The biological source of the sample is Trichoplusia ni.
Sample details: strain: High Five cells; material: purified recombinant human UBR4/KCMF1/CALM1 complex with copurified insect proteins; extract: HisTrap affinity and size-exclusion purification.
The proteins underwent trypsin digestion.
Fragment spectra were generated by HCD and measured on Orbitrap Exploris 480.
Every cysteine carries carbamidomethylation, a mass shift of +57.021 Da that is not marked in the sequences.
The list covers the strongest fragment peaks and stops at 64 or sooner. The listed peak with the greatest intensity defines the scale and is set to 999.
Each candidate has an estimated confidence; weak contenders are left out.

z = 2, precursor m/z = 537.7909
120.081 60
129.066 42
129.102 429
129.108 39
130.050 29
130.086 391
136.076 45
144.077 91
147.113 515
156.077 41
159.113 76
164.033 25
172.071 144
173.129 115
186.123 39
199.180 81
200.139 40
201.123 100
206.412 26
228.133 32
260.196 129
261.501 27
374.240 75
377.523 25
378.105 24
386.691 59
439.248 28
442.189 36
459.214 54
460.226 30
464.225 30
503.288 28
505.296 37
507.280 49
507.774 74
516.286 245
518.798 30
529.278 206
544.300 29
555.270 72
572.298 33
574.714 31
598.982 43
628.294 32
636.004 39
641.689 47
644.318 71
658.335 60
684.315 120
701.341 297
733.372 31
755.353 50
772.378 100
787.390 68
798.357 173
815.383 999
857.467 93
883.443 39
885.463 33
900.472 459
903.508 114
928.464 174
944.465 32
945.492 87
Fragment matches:
  147.113 y1 +K
  260.196 y2 +I
  374.240 y3 +N
  503.288 y4 +E
  903.508 y7 +MRI
  172.071 b1 +[Carbamyl]-Q
  459.214 b3 +MR
  572.298 b4 +I
  701.341 b5 +E
  815.383 b6 +N
  928.464 b7 +I
  129.102 y1-H2O
  130.086 y1-NH3
  442.189 b3-NH3
  555.270 b4-NH3
  684.315 b5-NH3
  798.357 b6-NH3
  144.077 a1
  544.300 a4
  787.390 a6
  900.472 a7
  529.278 precursor-NH3++
  200.139 internal-NI-CO
  228.133 internal-NI
Possible sequences: {"[Carbamyl]-QMRIENIK": "85%", "other": "15%"}
Elemental formula: C44H79N15O14S; Mass error: +1.9 ppm; Intensity explained: 69%; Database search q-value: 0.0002; Species: Trichoplusia ni; Order not shown by the fragments: M2-R3